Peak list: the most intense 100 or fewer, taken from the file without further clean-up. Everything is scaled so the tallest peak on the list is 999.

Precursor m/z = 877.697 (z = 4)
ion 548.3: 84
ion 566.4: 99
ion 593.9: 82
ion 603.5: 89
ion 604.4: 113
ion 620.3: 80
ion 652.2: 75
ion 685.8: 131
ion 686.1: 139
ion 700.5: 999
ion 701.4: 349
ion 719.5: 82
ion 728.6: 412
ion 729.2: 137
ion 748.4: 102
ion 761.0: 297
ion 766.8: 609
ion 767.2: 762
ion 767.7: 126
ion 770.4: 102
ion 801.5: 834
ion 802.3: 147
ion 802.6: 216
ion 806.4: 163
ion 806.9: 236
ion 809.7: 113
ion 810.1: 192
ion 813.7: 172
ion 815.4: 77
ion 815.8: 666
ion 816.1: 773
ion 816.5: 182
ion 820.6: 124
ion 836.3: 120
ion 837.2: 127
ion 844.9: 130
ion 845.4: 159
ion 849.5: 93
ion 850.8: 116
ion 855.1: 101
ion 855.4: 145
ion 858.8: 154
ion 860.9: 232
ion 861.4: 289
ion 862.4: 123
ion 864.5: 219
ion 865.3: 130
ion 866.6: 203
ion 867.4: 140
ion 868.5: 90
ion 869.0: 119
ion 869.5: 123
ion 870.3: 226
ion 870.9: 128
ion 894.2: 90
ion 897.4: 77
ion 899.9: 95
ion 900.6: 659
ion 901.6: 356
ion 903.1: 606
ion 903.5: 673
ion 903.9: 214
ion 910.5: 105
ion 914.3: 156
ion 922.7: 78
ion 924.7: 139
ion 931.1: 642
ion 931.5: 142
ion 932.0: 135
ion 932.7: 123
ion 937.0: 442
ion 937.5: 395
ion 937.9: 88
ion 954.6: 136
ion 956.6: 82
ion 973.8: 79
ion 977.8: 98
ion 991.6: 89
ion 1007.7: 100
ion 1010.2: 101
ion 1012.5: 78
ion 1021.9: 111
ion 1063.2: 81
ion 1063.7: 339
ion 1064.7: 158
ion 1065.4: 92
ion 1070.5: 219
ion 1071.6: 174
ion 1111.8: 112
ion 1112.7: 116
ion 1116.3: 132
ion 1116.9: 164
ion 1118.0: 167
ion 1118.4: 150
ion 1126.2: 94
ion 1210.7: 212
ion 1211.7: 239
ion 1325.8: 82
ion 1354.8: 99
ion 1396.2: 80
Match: [+304.2071]-WETSFN[+0.9840]HK[+304.2071]GTQEQDFYVTPETVVR (probable)
Modifications: a TMTpro tag on the N-terminus, deamidation on N6 and a TMTpro tag on K8
Calculated mass: 3506.7603 Da
Backbone bonds with an ion: 12 of 23
Neutral mass: 3506.759 Da
Residues whose order the peaks leave open: W1-E2, T3-N6, G9-Q13, T21-R24
Ion assignments: 700.5 y6+, 801.5 y7+, 816.1 b15+++, 903.5 b17+++, 900.6 y8+, 766.8 b14+++, 937.0 b18+++, 728.6 b13+++, 901.6 y8+ iso1, 701.4 y6+ iso1, 1063.7 y9+, 1070.5 b6+, 1210.7 y10+, 1071.6 b6+ iso1, 1064.7 y9+ iso1, 820.6 b8++, 604.4 b7++, 603.5 y5+, 1325.8 y11+, 620.3 b2+, 1012.5 b20+++

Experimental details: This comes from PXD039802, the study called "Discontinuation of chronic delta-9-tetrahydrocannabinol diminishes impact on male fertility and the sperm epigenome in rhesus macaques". Organism: Macaca mulatta. Sample details: run type: fraction series; material: seminal fluid; mixed conditions: pre-THC, moderate THC, heavy THC and post-discontinuation samples plus pooled reference. The proteins had been digested by trypsin. Note that the instrument was Orbitrap Fusion. Fragment tolerance: 0.5 m/z.